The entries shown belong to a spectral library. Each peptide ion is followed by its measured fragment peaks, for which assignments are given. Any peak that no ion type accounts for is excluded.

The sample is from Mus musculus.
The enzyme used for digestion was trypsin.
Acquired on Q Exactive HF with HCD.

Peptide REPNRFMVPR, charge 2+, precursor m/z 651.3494
112.09 → 3.1 imm. R-17; 157.11 → 6.9 y1-18; 175.12 → 13.8 y1; 255.14 → 3.8 y2-17
272.17 → 6.8 y2; 279.12 → 3.2 int. FM; 286.15 → 13.8 b2; 371.24 → 3.7 y3
394.72 → 3.3 y6-17^2; 497.25 → 4.1 b4; 508.77 → 13.7 y8^2; 564.30 → 4.0 b9^2
564.79 → 5.5 y9-17^2; 573.30 → 65.6 y9^2; 642.35 → 15.6 precursor-18^2; 642.84 → 100.0 precursor-17^2
649.35 → 2.9 y5; 788.43 → 7.9 y6-17; 999.53 → 3.6 y8-17; 1013.49 → 6.0 b8-17
1016.55 → 13.0 y8; 1145.59 → 3.4 y9
Estimated probability: 99%

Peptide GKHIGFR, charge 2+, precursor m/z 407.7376
84.08 → 11.3 imm. K-17; 86.10 → 4.9 imm. L/I; 110.07 → 28.7 imm. H; 112.09 → 2.5 imm. R-17
120.08 → 2.8 imm. F; 158.09 → 2.0 y1-17; 168.11 → 2.8 b2-18; 169.10 → 4.1 b2-17
175.12 → 11.1 y1; 186.12 → 16.1 b2; 223.16 → 15.8 int. HI-28; 251.15 → 10.7 int. HI
295.19 → 1.6 a3; 305.17 → 11.7 b3-18; 315.18 → 100.0 y5^2; 322.19 → 1.7 y2
323.18 → 4.6 b3; 362.18 → 1.5 y3-17; 379.21 → 38.5 y3; 398.73 → 1.3 precursor-18^2
436.27 → 2.1 b4; 492.29 → 39.5 y4; 629.35 → 20.6 y5
Estimated probability: 99%

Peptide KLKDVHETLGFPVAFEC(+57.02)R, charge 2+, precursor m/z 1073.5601
175.12 → 17.4 y1; 335.15 → 33.4 y2; 464.19 → 14.7 y3; 467.30 → 20.2 b4-18
584.38 → 34.7 b5; 611.26 → 22.7 y4; 682.30 → 27.3 y5; 693.44 → 12.7 a6
721.44 → 32.0 b6; 850.47 → 56.7 b7; 878.42 → 100.0 y7; 951.53 → 21.7 b8
1025.49 → 22.7 y8; 1064.59 → 52.1 b9; 1065.05 → 33.9 precursor-17^2; 1082.51 → 92.7 y9
1121.64 → 16.0 b10; 1195.59 → 31.3 y10; 1268.72 → 60.9 b11; 1296.65 → 96.1 y11
1425.68 → 67.9 y12; 1562.75 → 86.6 y13; 1661.83 → 48.8 y14
Estimated probability: 99%

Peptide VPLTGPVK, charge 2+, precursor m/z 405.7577
70.07 → 52.5 imm. P; 72.08 → 55.1 imm. V; 84.08 → 4.1 imm. K-17; 86.10 → 16.9 imm. L/I
129.10 → 10.4 y1-18; 130.09 → 6.6 y1-17; 147.11 → 17.4 y1; 169.13 → 14.4 a2
183.15 → 33.8 int. PL-28; 197.13 → 11.7 b2; 211.14 → 15.3 int. PL; 256.13 → 1.8 int. TGP
312.19 → 3.0 int. PLT; 343.24 → 4.1 y3; 347.22 → 16.1 y7-18^2; 355.20 → 5.1 int. TGPV
356.22 → 100.0 y7^2; 369.21 → 5.3 int. PLTG; 400.26 → 11.7 y4; 411.26 → 1.6 b4
466.27 → 2.8 int. PLTGP; 468.28 → 2.3 b5; 501.30 → 37.4 y5; 537.34 → 3.2 a6
547.32 → 2.1 b6-18; 565.33 → 3.8 b6; 596.37 → 2.8 y6-18; 614.39 → 24.1 y6
711.44 → 15.1 y7
Estimated probability: 99%

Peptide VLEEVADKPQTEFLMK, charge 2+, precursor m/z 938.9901
129.10 → 32.6 y1-18; 130.09 → 12.4 y1-17; 147.11 → 22.5 y1; 185.16 → 36.2 a2
213.16 → 44.5 b2; 226.12 → 8.8 int. PQ; 229.12 → 5.3 int. EV; 241.08 → 5.3 int. EE-18
243.13 → 11.3 int. LE; 244.13 → 5.1 int. DK; 259.09 → 19.0 int. EE; 260.14 → 6.2 y2-18
278.15 → 32.2 y2; 340.15 → 12.9 int. EEV-18; 342.20 → 25.1 b3; 358.16 → 15.5 int. EEV
372.18 → 16.0 int. LEE; 391.24 → 12.3 y3; 443.25 → 9.1 a4; 456.21 → 7.1 int. PQTE
471.24 → 52.9 b4; 538.31 → 20.4 y4; 542.32 → 12.3 a5; 570.31 → 22.4 b5
641.35 → 11.1 b6; 654.34 → 6.0 y11^2; 661.34 → 5.5 b12-18^2; 670.34 → 5.8 b12^2
703.88 → 8.7 y12^2; 756.38 → 12.2 b7; 768.39 → 15.1 y6; 832.91 → 18.8 y14^2
884.47 → 7.4 b8; 889.45 → 9.6 y15^2; 930.48 → 8.8 precursor-17^2; 975.50 → 5.4 y8-18
993.51 → 100.0 y8; 1121.60 → 37.7 y9; 1236.62 → 34.3 y10; 1289.66 → 5.8 y11-18
1307.66 → 66.7 y11; 1339.67 → 8.0 b12; 1406.74 → 20.0 y12; 1599.83 → 8.1 b14
1664.81 → 10.5 y14
Estimated probability: 99%